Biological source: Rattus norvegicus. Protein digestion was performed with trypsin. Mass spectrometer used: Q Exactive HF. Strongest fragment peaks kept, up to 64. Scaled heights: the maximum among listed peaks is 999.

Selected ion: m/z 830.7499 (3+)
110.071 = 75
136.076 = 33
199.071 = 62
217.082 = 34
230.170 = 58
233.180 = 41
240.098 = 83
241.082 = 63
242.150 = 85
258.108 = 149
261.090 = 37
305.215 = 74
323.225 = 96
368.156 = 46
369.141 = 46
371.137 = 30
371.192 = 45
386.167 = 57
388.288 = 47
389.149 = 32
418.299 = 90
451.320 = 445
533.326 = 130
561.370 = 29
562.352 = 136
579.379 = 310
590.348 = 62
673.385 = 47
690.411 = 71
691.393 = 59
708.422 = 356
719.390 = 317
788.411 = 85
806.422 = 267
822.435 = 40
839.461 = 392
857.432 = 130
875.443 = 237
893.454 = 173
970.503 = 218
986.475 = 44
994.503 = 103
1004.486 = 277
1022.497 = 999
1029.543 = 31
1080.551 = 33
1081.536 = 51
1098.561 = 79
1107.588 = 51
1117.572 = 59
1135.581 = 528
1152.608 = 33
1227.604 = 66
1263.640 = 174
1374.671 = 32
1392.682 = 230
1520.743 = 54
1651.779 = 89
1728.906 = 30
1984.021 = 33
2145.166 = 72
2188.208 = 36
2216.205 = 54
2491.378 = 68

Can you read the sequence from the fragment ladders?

The neutral mass of the precursor (m/z 830.7499, 3+) is 2489.228 Da.

y ions in order from the C-terminus, measured from water plus a proton (19.018):
y1 451.320: +432.302 = K(+304.21)
y2 579.379: +128.059 = Q
y3 708.422: +129.043 = E
y4 839.461: +131.039 = M
y5 970.503: +131.042 = M
y6 1098.561: +128.058 = Q
y7 1227.604: +129.043 = E
Delta (MH+ - last y): 1262.63 = an unread stretch

Take a proton (1.007) as the start and read the b series from the N-terminus:
b1 418.299: +417.292 = L/I with the terminal +304.21
b2 533.326: +115.027 = D
b3 590.348: +57.022 = G
b4 719.390: +129.042 = E
b5 806.422: +87.032 = S
b6 893.454: +87.032 = S
b7 1022.497: +129.043 = E
b8 1135.581: +113.084 = L/I
b9 1263.640: +128.059 = Q
b10 1392.682: +129.042 = E
b11 1520.743: +128.061 = Q
b12 1651.779: +131.036 = M

The spectrum is assigned to [TMTpro]-LDGESSELQEQMMEQK[TMTpro], calculated mass 2489.227 Da. The masses do not tell L from I, so that choice is not read from the ladders.

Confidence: 99%
Fragment annotation:
199.071,ES-H2O internal
217.082,ES internal
240.098,QE-H2O internal
242.150,LQ internal
258.108,QE internal
261.090,ME internal
305.215,cleaved tag
368.156,QEQ-H2O internal
371.137,EQM-H2O internal
371.192,ELQ internal
386.167,QEQ internal
389.149,EQM internal
418.299,b1
451.320,y1
533.326,b2
561.370,y2-H2O
562.352,a3
579.379,y2
590.348,b3
690.411,y3-H2O
691.393,y3-NH3
708.422,y3
719.390,b4
788.411,b5-H2O
806.422,b5
822.435,y4-NH3
839.461,y4
875.443,b6-H2O
893.454,b6
970.503,y5
994.503,a7
1004.486,b7-H2O
1022.497,b7
1080.551,y6-H2O
1081.536,y6-NH3
1098.561,y6
1107.588,a8
1117.572,b8-H2O
1135.581,b8
1227.604,y7
1263.640,b9
1374.671,b10-H2O
1392.682,b10
1520.743,b11
1651.779,b12